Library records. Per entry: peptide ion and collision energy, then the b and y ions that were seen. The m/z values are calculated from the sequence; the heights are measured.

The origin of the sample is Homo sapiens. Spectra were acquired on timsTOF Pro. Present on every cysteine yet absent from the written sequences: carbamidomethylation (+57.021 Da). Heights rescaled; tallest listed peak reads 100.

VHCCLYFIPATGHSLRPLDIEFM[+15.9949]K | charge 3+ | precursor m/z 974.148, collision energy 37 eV
397.165: 100 <b3>
1044.551: 97 <y18^2+>
980.412: 84 <b7>
914.475: 72 <y16^2+>
237.135: 70 <b2>
1182.625: 66 <y20^2+>
683.343: 61 <y5>
1342.655: 61 <y22^2+>
798.370: 55 <y6>
682.866: 49 <y11^2+>
670.280: 47 <b5>
1119.551: 46 <b19^2+>
570.259: 43 <y4>
557.196: 42 <b4>
441.217: 41 <y3>
1008.507: 41 <y8>
1126.083: 40 <y19^2+>
779.906: 38 <y13^2+>
1262.640: 38 <y21^2+>
1093.496: 22 <b8>
833.343: 21 <b6>
971.017: 19 <y17^2+>
1176.093: 18 <b20^2+>
294.148: 9 <y2>
1164.608: 8 <y9>

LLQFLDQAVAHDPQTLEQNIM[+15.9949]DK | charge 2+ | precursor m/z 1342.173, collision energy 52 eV
502.302: 100 <b4>
1351.700: 57 <b12>
1028.578: 56 <b9>
409.175: 53 <y3>
858.472: 46 <b7>
929.509: 44 <b8>
1332.646: 44 <y11>
764.361: 38 <y6>
893.403: 31 <y7>
615.386: 26 <b5>
1107.535: 13 <y9>

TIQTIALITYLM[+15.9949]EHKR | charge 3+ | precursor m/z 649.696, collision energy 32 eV
802.945: 100 <y13^2+>
547.277: 97 <y8^2+>
695.879: 76 <y11^2+>
303.214: 63 <y2>
343.198: 61 <b3>
440.273: 60 <y3>
660.361: 60 <y10^2+>
415.221: 58 <y6^2+>
716.351: 48 <y5>
628.366: 47 <b6>
752.421: 47 <y12^2+>
866.974: 43 <y14^2+>
923.516: 42 <y15^2+>
829.435: 40 <y6>
496.753: 37 <y7^2+>
603.819: 32 <y9^2+>
1093.546: 26 <y8>
215.139: 20 <b2>
444.245: 20 <b4>
557.329: 20 <b5>
1319.714: 17 <y10>
569.315: 9 <y4>
992.498: 8 <y7>

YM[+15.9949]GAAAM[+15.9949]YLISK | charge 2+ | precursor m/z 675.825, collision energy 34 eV
368.127: 100 <b3>
1040.545: 98 <y10>
439.165: 85 <b4>
1004.422: 72 <b9>
510.202: 68 <b5>
347.229: 65 <y3>
234.145: 61 <y2>
770.412: 59 <y6>
623.376: 52 <y5>
581.239: 51 <b6>
460.313: 50 <y4>
841.449: 48 <y7>
728.274: 45 <b7>
983.523: 30 <y9>
1187.580: 29 <y11>
311.106: 28 <b2>
891.338: 28 <b8>
912.486: 24 <y8>

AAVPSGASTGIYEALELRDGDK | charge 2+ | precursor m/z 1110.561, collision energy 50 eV
319.161: 100 <y3>
912.479: 67 <b11>
554.293: 53 <b7>
1075.542: 52 <b12>
1275.622: 51 <b14>
703.373: 50 <y6>
262.140: 46 <y2>
483.256: 38 <b6>
742.373: 37 <b9>
434.188: 36 <y4>
1308.643: 33 <y11>
1145.580: 30 <y10>
1204.584: 29 <b13>
1388.706: 28 <b15>
1016.537: 27 <y9>
641.325: 26 <b8>
242.150: 23 <b3>
799.394: 22 <b10>
945.500: 21 <y8>
590.289: 18 <y5>

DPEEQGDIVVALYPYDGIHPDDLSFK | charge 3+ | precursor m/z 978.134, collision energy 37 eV
479.735: 100 <y8^2+>
771.279: 68 <b7>
925.952: 62 <y16^2+>
833.891: 61 <y14^2+>
494.297: 57 <y4>
884.363: 53 <b8>
1025.020: 50 <y18^2+>
1266.621: 49 <b12>
1153.537: 46 <b11>
1666.775: 46 <y14>
1139.076: 42 <y20^2+>
1231.616: 42 <y22^2+>
752.359: 40 <y13^2+>
342.130: 38 <b3>
890.433: 38 <y15^2+>
1162.540: 38 <b21^2+>
983.432: 37 <b9>
599.231: 32 <b5>
294.181: 31 <y2>
1406.659: 30 <y12>
1167.586: 27 <y21^2+>
1429.685: 26 <b13>
656.252: 26 <b6>
1296.137: 24 <y23^2+>
564.788: 23 <y10^2+>
471.172: 22 <b4>
609.324: 21 <y5>
1071.547: 19 <y9>
1243.595: 18 <y11>
1082.500: 9 <b10>

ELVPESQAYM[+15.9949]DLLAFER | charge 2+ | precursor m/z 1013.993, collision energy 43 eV
522.267: 100 <y4>
451.230: 61 <y3>
243.134: 60 <b2>
342.202: 55 <b3>
635.351: 50 <y5>
748.435: 33 <y6>
304.162: 25 <y2>
854.425: 22 <b8>
655.330: 21 <b6>
1010.498: 20 <y8>
1173.561: 18 <y9>
863.462: 18 <y7>
1244.598: 17 <y10>
783.388: 15 <b7>
568.298: 10 <b5>
1164.524: 10 <b10>
1505.719: 9 <b13>
439.255: 8 <b4>
1279.551: 7 <b11>
1576.756: 7 <b14>
1459.689: 6 <y12>
1372.657: 5 <y11>
1685.784: 4 <y14>
1588.731: 3 <y13>
1017.489: 3 <b9>
1392.635: 2 <b12>

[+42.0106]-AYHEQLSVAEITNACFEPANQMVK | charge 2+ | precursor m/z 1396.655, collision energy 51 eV
871.394: 100 <b7>
787.413: 90 <y7>
377.222: 82 <y3>
1041.500: 74 <b9>
690.360: 71 <y6>
784.362: 64 <b6>
414.177: 58 <b3>
671.278: 55 <b5>
1063.524: 53 <y9>
916.456: 51 <y8>
1170.543: 51 <b10>
505.280: 47 <y4>
1283.627: 35 <b11>
970.463: 32 <b8>
543.220: 31 <b4>